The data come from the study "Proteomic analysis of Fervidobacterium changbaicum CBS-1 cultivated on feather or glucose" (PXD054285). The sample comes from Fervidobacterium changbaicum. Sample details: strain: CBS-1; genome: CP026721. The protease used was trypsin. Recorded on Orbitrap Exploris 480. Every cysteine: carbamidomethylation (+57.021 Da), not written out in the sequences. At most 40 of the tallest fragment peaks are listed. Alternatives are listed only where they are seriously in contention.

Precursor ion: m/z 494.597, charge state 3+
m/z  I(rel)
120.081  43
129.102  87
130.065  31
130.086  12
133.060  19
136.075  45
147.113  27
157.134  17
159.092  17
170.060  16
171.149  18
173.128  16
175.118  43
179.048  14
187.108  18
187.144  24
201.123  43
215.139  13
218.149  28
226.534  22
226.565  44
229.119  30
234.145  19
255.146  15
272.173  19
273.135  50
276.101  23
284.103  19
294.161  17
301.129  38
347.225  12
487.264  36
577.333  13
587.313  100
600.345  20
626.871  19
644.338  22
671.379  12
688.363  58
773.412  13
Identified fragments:
Y immonium: 136.075
a2: 157.134
y1: 175.118
y2-NH3: 255.146
y2: 272.173
y4: 487.264
y5: 600.345
y6: 671.379
Putative IDs:
1. LAGKYDYALSQPR - 90%
PTMs: none
Chemical formula: C67H104N18O20
Calculated monoisotopic mass: 1480.7674 Da
Intensity explained: 18%
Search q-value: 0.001
Species: Fervidobacterium changbaicum